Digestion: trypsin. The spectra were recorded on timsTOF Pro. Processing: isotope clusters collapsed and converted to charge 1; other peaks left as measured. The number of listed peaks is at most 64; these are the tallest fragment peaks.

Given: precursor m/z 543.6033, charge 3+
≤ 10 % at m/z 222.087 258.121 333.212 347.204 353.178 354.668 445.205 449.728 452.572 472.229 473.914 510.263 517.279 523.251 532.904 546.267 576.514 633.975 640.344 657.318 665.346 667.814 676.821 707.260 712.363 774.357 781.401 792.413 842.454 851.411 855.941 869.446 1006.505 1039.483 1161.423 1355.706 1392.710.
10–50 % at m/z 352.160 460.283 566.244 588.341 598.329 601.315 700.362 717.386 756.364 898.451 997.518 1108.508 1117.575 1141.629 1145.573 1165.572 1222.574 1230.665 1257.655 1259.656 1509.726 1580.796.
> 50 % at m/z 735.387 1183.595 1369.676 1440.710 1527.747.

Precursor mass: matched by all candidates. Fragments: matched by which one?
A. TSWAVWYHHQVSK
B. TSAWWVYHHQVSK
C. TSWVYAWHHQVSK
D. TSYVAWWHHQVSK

It's B: TSAWWVYHHQVSK. b and y ions matched in the spectrum: 8 for A, 10 for B, 5 for C and 5 for D.

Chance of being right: 99%
Matched peaks: 333.212 [y3], 598.329 [y5], 735.387 [y6], 898.451 [y7], 449.728 [y7++], 997.518 [y8], 1183.595 [y9], 1369.676 [y10], 1440.710 [y11], 1527.747 [y12], 676.821 [y10-NH3++], 1509.726 [y12-H2O], 258.121 [int. AW], 472.229 [int. WWV], 566.244 [int. YHHQ]